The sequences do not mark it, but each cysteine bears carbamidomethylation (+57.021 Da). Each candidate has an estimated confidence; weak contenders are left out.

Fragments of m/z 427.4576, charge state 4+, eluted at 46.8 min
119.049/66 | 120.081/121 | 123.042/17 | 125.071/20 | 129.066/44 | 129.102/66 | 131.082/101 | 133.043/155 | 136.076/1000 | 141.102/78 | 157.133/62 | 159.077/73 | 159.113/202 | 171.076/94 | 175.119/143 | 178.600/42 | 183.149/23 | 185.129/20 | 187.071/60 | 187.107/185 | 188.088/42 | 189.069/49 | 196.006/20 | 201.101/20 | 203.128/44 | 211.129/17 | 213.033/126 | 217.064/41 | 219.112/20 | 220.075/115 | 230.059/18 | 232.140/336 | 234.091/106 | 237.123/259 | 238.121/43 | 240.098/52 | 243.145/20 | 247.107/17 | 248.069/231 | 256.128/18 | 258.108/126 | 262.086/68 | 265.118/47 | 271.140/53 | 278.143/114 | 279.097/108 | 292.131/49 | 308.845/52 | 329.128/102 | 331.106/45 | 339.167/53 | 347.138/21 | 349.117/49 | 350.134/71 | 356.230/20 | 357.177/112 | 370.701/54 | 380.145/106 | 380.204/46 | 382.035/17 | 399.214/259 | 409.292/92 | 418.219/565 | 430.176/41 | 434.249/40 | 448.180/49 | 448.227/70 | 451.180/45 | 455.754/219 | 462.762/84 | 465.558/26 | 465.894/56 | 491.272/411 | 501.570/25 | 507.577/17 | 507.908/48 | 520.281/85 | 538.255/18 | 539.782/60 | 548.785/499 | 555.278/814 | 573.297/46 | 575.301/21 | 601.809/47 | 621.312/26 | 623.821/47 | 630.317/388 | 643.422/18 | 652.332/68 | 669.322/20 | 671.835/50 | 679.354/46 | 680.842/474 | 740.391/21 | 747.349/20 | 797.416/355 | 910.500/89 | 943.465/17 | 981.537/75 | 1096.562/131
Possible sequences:
- VSCTYDALK(+114.04)HWGR - 0.99
Mods: a diglycine remnant of ubiquitin on K9 | Molecular formula: C74H111N23O22S | Calculated monoisotopic mass: 1705.7995 Da | Matched intensity: 76% | Backbone bonds with an ion: 11 of 12 | Taxon: Mus musculus | Order not shown by the fragments: V1-S2
Fragment annotation: 133.043 (imm. C(cam)), 136.076 (imm. Y), 157.133 (internal AL-CO), 159.077 (internal DA-CO), 159.113 (a2), 175.119 (y1), 185.129 (internal AL), 187.071 (internal DA), 187.107 (b2), 201.101 (y3-NH3++), 220.075 (internal SC-CO), 230.059 (internal SC-H2O), 232.140 (y2), 234.091 (internal CT-CO), 237.123 (internal TY-CO), 247.107 (internal TY-H2O), 248.069 (internal SC), 262.086 (internal CT), 265.118 (internal TY), 278.143 (y4++), 279.097 (internal YD), 329.128 (b3-H2O), 331.106 (internal SCT-H2O), 347.138 (b3), 349.117 (internal SCT), 350.134 (internal YDA), 356.230 (internal LK(+114.04)), 380.145 (internal TYD), 380.204 (internal K(+114.04)H), 399.214 (y5++), 418.219 (y3), 430.176 (b4-H2O), 451.180 (internal TYDA), 455.754 (y6++), 491.272 (y7++), 507.577 (y11+++), 538.255 (y4-NH3), 539.782 (y8-H2O++), 548.785 (y8++), 555.278 (y4), 621.312 (y9-H2O++), 630.317 (y9++), 671.835 (y10-H2O++), 680.842 (y10++), 797.416 (y5), 910.500 (y6), 981.537 (y7), 1096.562 (y8)

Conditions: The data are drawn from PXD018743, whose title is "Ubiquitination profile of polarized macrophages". The biological source of the sample is Mus musculus. Recorded for this sample: material: macrophages; treatment: vehicle (PBS); extract: K-ε-GG ubiquitin remnant peptide enrichment. Proteins were cut into peptides with trypsin. Acquisition details: instrument Q Exactive, fragmentation HCD.